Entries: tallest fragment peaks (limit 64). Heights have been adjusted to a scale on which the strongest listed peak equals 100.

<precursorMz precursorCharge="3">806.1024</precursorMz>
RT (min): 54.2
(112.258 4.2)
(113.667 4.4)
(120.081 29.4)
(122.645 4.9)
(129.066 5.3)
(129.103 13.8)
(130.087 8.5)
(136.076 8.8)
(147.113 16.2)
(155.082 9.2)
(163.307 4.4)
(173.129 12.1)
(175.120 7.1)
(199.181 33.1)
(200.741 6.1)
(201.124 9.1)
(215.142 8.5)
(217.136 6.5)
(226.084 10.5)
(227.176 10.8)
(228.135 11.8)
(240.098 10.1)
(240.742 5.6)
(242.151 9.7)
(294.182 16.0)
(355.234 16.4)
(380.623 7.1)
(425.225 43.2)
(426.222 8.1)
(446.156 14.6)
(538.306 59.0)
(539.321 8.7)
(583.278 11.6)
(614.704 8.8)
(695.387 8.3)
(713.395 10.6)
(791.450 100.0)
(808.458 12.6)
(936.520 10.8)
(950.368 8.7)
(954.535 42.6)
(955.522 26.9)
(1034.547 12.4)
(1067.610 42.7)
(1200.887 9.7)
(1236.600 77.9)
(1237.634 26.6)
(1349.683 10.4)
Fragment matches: F immonium (120.081), y1-H2O (129.103), y1-NH3 (130.087), y1 (147.113), internal PG (155.082), a2 (199.181), internal TL (215.142), b2 (227.176), internal IQ (242.151), y2 (294.182), b3 (355.234), y3 (425.225), internal N(deam)SNE (446.156), y4 (538.306), b6 (713.395), y7 (791.450), b7-H2O (808.458), b8-H2O (936.520), b8 (954.535), y9 (1034.547), b9 (1067.610), y11 (1236.600), y12 (1349.683)
Sequences that fit: {"IIQQETLQLIN(deam)SNEPGVIMFK": "95%"}
Precursor error: +5.6 ppm
Share of listed intensity explained: 72%
Source protein: Mediator of RNA polymerase II transcription subunit 14 (MED14, O60244)
Neutral mass: 2415.285 Da
Residues the ladder does not order: Q4-T6, L7-Q8, N11-S12, N13-E14, P15-V17

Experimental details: Source species: Homo sapiens. The proteins were cleaved with trypsin. Dissociation method: HCD.